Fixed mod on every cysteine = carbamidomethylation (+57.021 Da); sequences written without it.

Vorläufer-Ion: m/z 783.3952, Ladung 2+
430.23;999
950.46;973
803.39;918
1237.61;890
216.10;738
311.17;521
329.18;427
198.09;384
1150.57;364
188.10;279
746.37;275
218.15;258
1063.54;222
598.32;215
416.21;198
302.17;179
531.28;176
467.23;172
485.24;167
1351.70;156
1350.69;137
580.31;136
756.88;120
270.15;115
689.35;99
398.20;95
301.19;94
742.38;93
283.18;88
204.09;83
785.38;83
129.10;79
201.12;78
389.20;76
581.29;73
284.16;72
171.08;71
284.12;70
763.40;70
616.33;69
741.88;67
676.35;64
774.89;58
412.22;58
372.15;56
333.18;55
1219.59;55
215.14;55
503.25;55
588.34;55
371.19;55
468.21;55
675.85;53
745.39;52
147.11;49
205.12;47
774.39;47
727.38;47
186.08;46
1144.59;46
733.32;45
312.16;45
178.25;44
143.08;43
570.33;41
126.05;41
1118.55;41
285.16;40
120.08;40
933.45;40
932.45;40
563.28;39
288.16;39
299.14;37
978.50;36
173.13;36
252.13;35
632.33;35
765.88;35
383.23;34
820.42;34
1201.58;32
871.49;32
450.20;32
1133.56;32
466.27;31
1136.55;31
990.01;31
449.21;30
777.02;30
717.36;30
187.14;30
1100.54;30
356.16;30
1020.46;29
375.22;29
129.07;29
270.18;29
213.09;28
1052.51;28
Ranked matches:
  NTISSLFGGGTTPDAK (confident, 99%)
Elemental formula: C67H108N18O25
Monoisotopic mass: 1564.7733 Da
Matched intensity: 83%
From protein: Hypoxia up-regulated protein 1 (HYOU1, Q9Y4L1)
Residues: 579-594
Organism: Homo sapiens
Termini: one end was not made by the enzyme
Ions assigned: F immonium = 120.08; y1-H2O = 129.10; y1 = 147.11; internal-TI-CO = 187.14; a2 = 188.10; b2-H2O = 198.09; y2-NH3 = 201.12; internal-PD = 213.09; internal-TI = 215.14; b2 = 216.10; y2 = 218.15; internal-ISS-H2O = 270.15; internal-PDA = 284.12; internal-TIS-H2O = 284.16; internal-ISS = 288.16; a3 = 301.19; internal-TIS = 302.17; b3-H2O = 311.17; b3-NH3 = 312.16; b3 = 329.18; y3 = 333.18; internal-TISS = 389.20; b4-H2O = 398.20; y4-H2O = 412.22; b4 = 416.21; y4 = 430.23; b5-H2O = 485.24; b5 = 503.25; y5 = 531.28; a6 = 588.34; b6-H2O = 598.32; b6 = 616.33; y6 = 632.33; y14++ = 675.85; y14++ M+1 = 676.35; y7 = 689.35; b7-H2O = 745.39; y8 = 746.37; b7 = 763.40; prec-H2O++ = 774.39; prec-H2O++ M+1 = 774.89; y9-H2O = 785.38; y9 = 803.39; b8 = 820.42; y10-H2O = 932.45; y10-H2O M+1 = 933.45; y10 = 950.46; y11 = 1063.54; b12-H2O = 1118.55; y12-NH3 = 1133.56; b12 = 1136.55; y12 = 1150.57; y13-H2O = 1219.59; y13 = 1237.61; y14 = 1350.69; y14 M+1 = 1351.70

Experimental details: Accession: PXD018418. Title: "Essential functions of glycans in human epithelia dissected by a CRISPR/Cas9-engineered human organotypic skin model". The biological material was derived from Homo sapiens. Sample details: run type: fraction series; strain: N/TERT-1 keratinocytes; material: cells; medium: Keratinocyte Serum-free Medium; extract: Jacalin LWAC O-GalNAc glycopeptide enrichment after neuraminidase; fraction: high pH fraction 4. Protease: trypsin. Mass spectrometer used: Orbitrap Fusion Lumos.